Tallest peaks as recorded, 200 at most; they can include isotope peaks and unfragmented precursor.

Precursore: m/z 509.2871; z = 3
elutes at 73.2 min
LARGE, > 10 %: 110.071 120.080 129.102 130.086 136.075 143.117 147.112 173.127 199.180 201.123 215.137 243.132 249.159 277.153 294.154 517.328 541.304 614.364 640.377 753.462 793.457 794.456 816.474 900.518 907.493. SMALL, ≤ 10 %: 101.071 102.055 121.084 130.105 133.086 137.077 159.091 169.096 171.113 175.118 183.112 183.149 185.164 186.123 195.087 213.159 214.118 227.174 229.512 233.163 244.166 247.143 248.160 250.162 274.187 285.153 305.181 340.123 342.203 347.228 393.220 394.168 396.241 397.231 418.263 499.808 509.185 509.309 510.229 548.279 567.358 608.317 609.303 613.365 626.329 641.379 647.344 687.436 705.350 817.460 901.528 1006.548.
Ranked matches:
#1 QNNVAVFIVGHVTK: confident, 99%
Modifications: none
Monoisotopic mass: 1524.8413 Da
Precursor error: -1.2 ppm
Explained intensity: 38%
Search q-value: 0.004
From protein: DNA repair protein RadA (radA, Q9KPM4)
Residues: 209-222
Species: Vibrio cholerae
Order not fixed by the main ion series: Q1-V6, G10-H11
Fragment assignments: 101.071 = a1, 110.071 = H immonium, 120.080 = F immonium, 121.084 = F immonium 13C, 129.102 = y1-H2O, 130.086 = y1-NH3, 130.105 = y1-H2O 13C, 147.112 = y1, 248.160 = y2, 285.153 = NVA internal, 294.154 = VGH internal, 340.123 = b3-NH3, 347.228 = y3, 393.220 = VGHV internal, 541.304 = y5, 608.317 = b6-H2O, 609.303 = b6-NH3, 626.329 = b6, 640.377 = y6, 641.379 = y6 13C, 753.462 = y7, 900.518 = y8, 901.528 = y8 13C

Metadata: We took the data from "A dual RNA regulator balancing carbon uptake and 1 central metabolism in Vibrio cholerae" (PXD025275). Derived from Vibrio cholerae O1 biovar El Tor str. N16961. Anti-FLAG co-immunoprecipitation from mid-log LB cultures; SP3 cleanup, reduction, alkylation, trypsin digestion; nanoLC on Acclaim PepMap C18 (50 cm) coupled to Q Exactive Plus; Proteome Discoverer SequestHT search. Conditions of this sample: material: cell lysate immunoprecipitate; genotype: wild type with SPA-tagged vcdP over-expression plasmid; treatment: anti-FLAG pull-down; medium: LB; time: mid-log phase. Cleavage enzyme: trypsin. Instrument and fragmentation method: Q Exactive Plus, HCD.